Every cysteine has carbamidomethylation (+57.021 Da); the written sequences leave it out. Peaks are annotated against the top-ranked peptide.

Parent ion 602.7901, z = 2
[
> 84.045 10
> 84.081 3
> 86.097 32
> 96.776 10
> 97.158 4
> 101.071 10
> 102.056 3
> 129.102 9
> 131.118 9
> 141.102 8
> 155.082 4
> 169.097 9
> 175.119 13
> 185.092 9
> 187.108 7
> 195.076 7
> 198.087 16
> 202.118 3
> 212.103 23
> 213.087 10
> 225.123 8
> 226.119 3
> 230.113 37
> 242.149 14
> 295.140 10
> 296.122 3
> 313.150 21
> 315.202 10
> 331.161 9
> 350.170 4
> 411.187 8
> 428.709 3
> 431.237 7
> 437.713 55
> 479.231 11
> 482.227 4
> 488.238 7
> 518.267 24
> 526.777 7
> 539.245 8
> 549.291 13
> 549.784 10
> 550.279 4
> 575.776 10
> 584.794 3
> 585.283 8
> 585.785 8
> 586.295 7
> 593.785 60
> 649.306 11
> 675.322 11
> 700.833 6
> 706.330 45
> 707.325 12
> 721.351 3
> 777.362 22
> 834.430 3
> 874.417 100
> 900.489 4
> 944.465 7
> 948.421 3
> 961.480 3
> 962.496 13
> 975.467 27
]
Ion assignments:
mz,ion
175.119,y1 +R
431.237,y4 +AAN
518.267,y5 +S
649.306,y6 +M
706.330,y7 +G
777.362,y8 +A
874.417,y9 +P
437.713,y9^2
975.467,y10 +T
488.238,y10^2
230.113,b2 +QT
331.161,b3 +T
428.709,y9-H2O^2
479.231,y10-H2O^2
212.103,b2-H2O
213.087,b2-NH3
313.150,b3-H2O
411.187,b4-NH3
482.227,b5-NH3
539.245,b6-NH3
101.071,a1
202.118,a2
593.785,prec-H2O^2
141.102,int PA-CO
169.097,int PA
226.119,int PAG
84.045,imm. Q-NH3
Assignment: QTTPAGMSAANR (almost certain)
Elemental formula: C47H81N17O18S
Calculated monoisotopic mass: 1203.5666 Da
Precursor error: -0.8 ppm
Matched intensity: 65%
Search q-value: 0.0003
Observed mass: 1203.566 Da
Specificity: one end was not made by the enzyme
Order taken from the database: Q1-T2, A9-N11

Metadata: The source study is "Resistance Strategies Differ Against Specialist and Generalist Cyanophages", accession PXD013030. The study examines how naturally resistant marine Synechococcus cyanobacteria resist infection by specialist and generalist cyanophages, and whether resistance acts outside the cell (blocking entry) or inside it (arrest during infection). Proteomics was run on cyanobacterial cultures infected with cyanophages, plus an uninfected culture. Proteins extracted in 2% SDC with sonication, reduced, alkylated and digested twice with trypsin, desalted on C18 tips; label-free reverse-phase nanoLC (180 min gradient) on a Q Exactive Plus, positive mode, top-10 HCD. Sample conditions: organism: Synechococcus; treatment: cyanophage infection. The proteins underwent trypsin digestion. Fragment ions were generated by HCD.